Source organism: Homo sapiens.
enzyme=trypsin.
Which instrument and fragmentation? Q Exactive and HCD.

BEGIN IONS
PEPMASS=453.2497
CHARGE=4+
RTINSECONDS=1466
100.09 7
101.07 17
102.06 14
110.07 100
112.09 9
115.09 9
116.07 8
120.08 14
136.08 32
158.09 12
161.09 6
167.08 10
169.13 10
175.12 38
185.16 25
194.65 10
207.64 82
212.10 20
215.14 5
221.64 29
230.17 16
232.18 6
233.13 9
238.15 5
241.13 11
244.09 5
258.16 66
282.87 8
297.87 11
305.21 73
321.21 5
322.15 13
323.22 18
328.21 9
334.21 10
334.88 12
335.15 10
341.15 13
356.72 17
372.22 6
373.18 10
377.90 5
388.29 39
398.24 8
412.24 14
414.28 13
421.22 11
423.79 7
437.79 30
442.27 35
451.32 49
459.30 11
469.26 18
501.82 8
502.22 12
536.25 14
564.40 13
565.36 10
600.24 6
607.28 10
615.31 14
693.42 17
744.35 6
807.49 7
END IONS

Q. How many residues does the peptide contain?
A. 9 residues.

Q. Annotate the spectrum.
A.
y1	175.12
y2	322.15
b1	442.27
b1^2	221.64
b2^2	437.79
b3^2	501.82
b3^3	334.88
b4^3	377.90
y1-NH3	158.09
y2-CH4SO	258.16
y3-CH4SO	373.18
y4-CH4SO	502.22
y5-CH4SO	615.31
y6-CH4SO	744.35
a1	414.28
imm Q	101.07
imm E	102.06
imm H	110.07
imm R-NH3	112.09
tag ion	305.21

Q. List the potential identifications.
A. (tmtpro)-HK(tmtpro)QELEDM(ox)R 95%

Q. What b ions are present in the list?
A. b1, b2, b3 and b4.

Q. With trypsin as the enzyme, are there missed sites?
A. No cut occurred after K2, so the count is 1.

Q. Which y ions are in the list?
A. y1 and y2.